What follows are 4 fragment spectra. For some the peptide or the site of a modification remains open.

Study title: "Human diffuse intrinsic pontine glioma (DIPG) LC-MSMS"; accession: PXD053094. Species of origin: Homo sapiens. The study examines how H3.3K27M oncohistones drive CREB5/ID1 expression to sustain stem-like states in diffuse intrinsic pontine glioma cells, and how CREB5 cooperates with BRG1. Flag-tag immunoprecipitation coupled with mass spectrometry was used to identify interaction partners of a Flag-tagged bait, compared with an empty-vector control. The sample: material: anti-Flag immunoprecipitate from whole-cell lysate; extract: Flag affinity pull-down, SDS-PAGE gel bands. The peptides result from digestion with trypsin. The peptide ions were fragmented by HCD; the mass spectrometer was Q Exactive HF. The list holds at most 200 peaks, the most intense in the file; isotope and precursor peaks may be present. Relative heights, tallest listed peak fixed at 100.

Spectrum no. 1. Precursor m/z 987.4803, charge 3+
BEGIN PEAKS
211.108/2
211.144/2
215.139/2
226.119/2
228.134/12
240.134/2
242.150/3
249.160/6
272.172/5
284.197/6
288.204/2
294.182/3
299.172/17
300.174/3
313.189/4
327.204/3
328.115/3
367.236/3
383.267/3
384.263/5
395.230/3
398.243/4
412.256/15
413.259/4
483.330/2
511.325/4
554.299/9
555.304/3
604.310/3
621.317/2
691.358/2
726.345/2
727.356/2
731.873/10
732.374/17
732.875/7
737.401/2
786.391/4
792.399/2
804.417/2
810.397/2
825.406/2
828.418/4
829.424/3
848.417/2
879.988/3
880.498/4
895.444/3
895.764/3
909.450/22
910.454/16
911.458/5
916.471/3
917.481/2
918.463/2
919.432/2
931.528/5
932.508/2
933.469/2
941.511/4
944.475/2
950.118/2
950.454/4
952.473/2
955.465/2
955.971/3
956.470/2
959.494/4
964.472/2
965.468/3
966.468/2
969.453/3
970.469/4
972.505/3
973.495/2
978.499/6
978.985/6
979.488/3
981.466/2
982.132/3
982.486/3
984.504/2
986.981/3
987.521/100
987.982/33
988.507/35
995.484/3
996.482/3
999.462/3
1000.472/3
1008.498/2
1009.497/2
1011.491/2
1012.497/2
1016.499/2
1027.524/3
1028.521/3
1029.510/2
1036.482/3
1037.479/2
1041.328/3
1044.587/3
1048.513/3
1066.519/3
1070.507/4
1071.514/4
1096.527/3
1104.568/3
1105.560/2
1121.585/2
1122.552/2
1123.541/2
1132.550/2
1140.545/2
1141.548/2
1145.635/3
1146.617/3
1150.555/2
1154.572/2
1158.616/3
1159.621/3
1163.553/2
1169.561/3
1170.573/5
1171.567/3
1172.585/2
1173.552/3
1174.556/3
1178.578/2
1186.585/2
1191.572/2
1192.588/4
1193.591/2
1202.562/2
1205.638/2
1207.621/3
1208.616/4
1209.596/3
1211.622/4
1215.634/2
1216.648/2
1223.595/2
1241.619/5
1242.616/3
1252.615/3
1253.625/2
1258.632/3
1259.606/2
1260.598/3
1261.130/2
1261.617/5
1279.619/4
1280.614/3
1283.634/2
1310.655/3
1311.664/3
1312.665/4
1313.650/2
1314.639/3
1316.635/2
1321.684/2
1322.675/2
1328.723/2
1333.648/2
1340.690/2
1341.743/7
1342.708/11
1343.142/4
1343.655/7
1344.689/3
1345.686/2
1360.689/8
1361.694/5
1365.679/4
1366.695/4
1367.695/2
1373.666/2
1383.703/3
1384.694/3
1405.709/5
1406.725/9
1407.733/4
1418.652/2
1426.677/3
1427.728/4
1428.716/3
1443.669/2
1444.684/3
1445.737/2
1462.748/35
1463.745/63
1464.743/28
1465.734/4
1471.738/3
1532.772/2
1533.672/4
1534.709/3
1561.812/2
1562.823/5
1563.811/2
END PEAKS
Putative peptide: LYGDESELHFWTVAAHYLHSLSQEK
Estimated confidence: probable
Matched intensity: 7% | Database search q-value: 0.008 | Protein match: WD repeat-containing protein 11 (WDR11, Q9BZH6) | Organism: Homo sapiens | Precursor neutral mass: 2959.419 Da | Residues the ladder does not order: L1-L8, H9-V13, S20-Q23, E24-K25
Peak annotations: 249.160 = a2, 621.317 = y10++, 691.358 = y6, 810.397 = y7-H2O, 828.418 = y7, 829.424 = y7 M+1, 941.511 = y8, 981.466 = p-H2O+++, 1027.524 = y17++, 1104.568 = y9, 1241.619 = y10, 1242.616 = y10 M+1, 1312.665 = y11, 1333.648 = y23-H2O++, 1343.142 = b23++, 1343.655 = b23++ M+1, 1365.679 = y12-H2O, 1366.695 = y12-NH3, 1367.695 = y12-NH3 M+1, 1383.703 = y12

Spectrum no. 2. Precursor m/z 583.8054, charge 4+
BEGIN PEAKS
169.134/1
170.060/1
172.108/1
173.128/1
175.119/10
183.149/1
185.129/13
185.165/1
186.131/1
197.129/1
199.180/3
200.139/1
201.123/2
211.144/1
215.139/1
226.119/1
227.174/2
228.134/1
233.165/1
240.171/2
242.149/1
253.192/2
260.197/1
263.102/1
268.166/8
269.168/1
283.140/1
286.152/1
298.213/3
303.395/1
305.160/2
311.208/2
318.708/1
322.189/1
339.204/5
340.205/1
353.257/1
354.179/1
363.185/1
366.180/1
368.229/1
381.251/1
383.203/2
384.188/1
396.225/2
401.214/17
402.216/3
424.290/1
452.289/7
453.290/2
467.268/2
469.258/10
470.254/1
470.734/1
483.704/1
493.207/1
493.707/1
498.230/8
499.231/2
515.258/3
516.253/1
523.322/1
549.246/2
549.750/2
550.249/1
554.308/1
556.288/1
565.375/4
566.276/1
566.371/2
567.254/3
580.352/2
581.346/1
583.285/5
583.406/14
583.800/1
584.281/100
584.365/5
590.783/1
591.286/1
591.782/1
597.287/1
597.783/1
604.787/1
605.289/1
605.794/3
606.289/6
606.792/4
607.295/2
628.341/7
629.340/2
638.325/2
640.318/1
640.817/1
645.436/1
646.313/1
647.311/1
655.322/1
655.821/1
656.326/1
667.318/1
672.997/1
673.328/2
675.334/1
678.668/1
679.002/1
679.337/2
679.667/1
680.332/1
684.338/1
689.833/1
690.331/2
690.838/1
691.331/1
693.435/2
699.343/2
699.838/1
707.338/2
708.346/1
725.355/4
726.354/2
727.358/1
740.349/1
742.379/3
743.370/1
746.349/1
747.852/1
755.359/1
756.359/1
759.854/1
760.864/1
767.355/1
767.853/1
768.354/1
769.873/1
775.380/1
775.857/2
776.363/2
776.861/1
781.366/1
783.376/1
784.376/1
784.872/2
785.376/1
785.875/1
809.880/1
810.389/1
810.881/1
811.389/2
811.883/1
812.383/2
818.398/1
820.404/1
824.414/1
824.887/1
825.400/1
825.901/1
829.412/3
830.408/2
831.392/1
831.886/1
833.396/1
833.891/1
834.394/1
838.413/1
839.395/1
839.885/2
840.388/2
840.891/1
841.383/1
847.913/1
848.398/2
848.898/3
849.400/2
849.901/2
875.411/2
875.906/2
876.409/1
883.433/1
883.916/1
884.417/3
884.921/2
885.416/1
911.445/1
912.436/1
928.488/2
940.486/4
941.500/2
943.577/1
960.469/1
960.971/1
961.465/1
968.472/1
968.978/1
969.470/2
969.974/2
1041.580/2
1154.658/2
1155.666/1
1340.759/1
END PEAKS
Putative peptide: no peptide assigned
Precursor neutral mass: 2331.192 Da

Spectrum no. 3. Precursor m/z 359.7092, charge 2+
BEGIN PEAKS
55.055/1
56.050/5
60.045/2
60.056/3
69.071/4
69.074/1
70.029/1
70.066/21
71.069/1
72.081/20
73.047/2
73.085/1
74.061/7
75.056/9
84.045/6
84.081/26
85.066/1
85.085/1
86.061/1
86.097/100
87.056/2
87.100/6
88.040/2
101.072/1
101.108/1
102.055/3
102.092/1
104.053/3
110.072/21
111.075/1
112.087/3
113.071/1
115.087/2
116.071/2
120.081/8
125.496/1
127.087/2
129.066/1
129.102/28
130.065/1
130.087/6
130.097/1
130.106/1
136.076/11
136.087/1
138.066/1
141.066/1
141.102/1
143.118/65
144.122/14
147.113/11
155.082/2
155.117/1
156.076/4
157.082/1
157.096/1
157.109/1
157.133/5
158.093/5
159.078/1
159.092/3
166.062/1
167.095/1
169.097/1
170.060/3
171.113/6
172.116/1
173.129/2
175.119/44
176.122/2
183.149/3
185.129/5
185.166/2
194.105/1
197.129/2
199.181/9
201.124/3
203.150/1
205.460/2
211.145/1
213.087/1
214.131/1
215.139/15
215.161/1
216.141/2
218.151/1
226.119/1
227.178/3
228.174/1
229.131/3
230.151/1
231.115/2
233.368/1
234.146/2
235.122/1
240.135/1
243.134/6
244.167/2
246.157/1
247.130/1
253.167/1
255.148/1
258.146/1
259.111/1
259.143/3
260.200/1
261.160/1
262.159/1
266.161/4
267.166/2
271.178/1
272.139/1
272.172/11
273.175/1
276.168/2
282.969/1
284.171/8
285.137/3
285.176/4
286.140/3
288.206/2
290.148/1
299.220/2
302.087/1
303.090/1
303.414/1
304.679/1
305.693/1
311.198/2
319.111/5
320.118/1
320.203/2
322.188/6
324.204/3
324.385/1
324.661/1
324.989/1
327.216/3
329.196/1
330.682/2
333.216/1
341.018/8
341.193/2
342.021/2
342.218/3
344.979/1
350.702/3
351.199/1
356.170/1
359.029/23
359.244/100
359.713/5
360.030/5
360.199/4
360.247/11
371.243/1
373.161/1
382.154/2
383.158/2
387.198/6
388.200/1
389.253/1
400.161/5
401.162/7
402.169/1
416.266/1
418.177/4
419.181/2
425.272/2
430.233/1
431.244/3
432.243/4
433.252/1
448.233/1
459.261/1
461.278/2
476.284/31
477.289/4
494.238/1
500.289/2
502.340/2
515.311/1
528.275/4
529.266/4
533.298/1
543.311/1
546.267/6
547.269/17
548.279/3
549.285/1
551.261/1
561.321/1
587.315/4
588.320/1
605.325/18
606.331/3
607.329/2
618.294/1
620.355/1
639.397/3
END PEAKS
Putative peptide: no confident match
Precursor neutral mass: 717.404 Da

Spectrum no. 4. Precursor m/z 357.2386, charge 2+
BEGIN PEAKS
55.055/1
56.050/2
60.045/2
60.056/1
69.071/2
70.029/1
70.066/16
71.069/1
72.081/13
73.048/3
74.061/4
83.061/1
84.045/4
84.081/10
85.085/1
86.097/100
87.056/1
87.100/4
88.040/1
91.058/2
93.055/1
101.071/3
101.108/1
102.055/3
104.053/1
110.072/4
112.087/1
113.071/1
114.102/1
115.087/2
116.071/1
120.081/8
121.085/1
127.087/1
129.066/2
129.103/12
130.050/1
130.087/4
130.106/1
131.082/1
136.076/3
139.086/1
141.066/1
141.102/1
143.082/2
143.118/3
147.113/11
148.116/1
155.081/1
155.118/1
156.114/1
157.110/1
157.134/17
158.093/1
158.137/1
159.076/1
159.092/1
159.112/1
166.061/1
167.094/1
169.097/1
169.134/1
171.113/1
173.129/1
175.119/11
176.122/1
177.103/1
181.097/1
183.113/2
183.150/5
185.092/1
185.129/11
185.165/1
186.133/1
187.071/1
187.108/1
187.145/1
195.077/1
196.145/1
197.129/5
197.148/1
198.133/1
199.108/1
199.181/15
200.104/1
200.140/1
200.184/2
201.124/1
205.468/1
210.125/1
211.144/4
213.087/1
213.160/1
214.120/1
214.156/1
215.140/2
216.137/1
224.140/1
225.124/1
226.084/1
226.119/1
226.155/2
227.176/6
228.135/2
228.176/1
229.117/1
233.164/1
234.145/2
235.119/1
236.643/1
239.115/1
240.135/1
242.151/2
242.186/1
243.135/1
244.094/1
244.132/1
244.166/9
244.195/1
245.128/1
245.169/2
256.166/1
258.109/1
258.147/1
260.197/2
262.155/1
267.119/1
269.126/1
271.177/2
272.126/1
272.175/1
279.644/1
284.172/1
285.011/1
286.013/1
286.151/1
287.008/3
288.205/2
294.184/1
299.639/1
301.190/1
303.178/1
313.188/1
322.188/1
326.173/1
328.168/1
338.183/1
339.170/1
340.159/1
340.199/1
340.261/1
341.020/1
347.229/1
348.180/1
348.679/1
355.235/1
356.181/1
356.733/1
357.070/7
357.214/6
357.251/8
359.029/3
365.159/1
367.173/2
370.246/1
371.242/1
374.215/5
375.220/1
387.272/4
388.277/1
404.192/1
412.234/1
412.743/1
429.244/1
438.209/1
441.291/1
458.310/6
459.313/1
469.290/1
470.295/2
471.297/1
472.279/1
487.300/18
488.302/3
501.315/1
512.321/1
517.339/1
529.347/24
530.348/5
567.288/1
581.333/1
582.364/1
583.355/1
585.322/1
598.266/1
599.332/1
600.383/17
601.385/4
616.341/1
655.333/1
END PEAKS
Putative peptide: LAAAVLR
Estimated confidence: probable
Matched intensity: 46% | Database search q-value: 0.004 | Protein match: Ankyrin repeat and KH domain-containing protein 1 (ANKHD1, Q8IWZ3) | Organism: Homo sapiens | Precursor neutral mass: 712.463 Da | Residues the ladder does not order: none
Peak annotations: 72.081 = imm. V, 86.097 = imm. L/I, 87.100 = imm. L/I M+1, 112.087 = imm. R-NH3, 115.087 = internal AA-CO, 143.082 = internal AA, 143.118 = internal AV-CO, 157.110 = y1-H2O, 157.134 = a2, 158.093 = y1-NH3, 158.137 = a2 M+1, 171.113 = internal AV, 175.119 = y1, 176.122 = y1 M+1, 185.129 = b2, 185.165 = internal VL-CO, 186.133 = b2 M+1, 213.160 = internal VL, 214.120 = internal AAA, 242.151 = internal AAV, 256.166 = b3, 271.177 = y2-NH3, 288.205 = y2, 313.188 = internal AAAV, 355.235 = internal AAVL, 370.246 = y3-NH3, 387.272 = y3, 388.277 = y3 M+1, 458.310 = y4, 459.313 = y4 M+1, 512.321 = y5-NH3, 529.347 = y5, 530.348 = y5 M+1, 583.355 = y6-NH3, 600.383 = y6, 601.385 = y6 M+1